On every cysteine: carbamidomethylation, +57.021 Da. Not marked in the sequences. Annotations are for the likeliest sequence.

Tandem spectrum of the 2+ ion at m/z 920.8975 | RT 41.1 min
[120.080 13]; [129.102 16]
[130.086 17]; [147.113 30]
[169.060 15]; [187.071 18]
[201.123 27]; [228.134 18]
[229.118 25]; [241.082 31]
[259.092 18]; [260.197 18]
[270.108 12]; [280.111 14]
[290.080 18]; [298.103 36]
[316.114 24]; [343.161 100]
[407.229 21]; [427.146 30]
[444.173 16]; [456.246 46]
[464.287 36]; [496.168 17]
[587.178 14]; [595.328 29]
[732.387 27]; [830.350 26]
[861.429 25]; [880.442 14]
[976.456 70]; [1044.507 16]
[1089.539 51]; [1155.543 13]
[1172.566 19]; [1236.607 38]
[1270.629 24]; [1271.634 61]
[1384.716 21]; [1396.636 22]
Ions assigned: 147.113 y1 | 260.197 y2 | 464.287 y4 | 595.328 y5 | 732.387 y6 | 861.429 y7 | 976.456 y8 | 1089.539 y9 | 1236.607 y10 | 1396.636 y11 | 187.071 b2 | 316.114 b3 | 129.102 y1-H2O | 130.086 y1-NH3 | 169.060 b2-H2O | 298.103 b3-H2O | 427.146 b4-H2O | 587.178 b5-H2O | 201.123 internal ID-CO | 229.118 internal ID | 241.082 internal EE-H2O | 259.092 internal EE | 290.080 internal EC | 120.080 immonium F
Call: EGEECFIDEHMGFIK
Confidence: confident
Modified residues: only the fixed ones
Elemental formula: C80H117N19O27S2
Calculated mass: 1839.7808 Da
Error: -0.2 ppm
Backbone bonds with an ion: 12 of 14
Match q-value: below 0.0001

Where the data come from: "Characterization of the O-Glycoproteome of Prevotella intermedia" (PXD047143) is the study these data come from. This sample is of Prevotella intermedia ATCC 25611 = DSM 20706 origin. The sample: strain: ATCC 25611. enzyme=trypsin. Measurements were performed with Orbitrap Fusion Lumos as the instrument.